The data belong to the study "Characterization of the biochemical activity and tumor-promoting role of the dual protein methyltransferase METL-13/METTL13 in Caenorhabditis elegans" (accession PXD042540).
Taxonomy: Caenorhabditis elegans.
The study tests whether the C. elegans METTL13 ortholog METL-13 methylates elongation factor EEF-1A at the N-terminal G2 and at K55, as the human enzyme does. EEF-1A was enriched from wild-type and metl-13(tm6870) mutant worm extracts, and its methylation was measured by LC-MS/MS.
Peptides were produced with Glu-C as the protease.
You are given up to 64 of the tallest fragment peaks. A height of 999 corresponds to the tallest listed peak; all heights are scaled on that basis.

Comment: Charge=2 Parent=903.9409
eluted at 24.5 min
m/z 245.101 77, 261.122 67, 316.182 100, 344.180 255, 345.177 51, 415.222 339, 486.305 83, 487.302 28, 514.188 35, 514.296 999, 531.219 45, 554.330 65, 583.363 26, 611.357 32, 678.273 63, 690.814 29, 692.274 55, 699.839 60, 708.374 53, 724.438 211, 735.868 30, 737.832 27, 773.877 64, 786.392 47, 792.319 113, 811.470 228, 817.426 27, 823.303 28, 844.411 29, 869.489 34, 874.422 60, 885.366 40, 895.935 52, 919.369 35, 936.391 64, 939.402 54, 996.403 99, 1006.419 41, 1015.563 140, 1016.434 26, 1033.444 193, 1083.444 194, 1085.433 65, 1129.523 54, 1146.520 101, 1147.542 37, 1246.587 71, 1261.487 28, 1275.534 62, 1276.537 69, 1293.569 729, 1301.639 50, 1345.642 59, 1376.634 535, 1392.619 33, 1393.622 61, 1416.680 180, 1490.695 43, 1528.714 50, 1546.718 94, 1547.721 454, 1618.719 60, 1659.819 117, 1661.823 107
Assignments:
678.27 → y6
792.32 → y7
939.40 → y8
996.40 → y9
1083.44 → y10
1293.57 → y12
1392.62 → y13
514.30 → b5
611.36 → b6
724.44 → b7
811.47 → b8
1015.56 → b10
1301.64 → b13
1546.72 → b15
1659.82 → b16
1276.54 → y12-NH3
1528.71 → b15-H2O
486.31 → a5
583.36 → a6
554.33 → internal PFVPI
ID: AVPFVPISGFNGDNMLE
Estimated confidence: confident
Molecular formula: C82H123N19O25S; Mass error: +0.8 ppm; Bonds covered: 11 of 16; Protein match: Elongation factor 1-alpha (eef-1A.1, P53013); Residues: 187-203; Organism: Caenorhabditis elegans; Specificity: one end was not made by the enzyme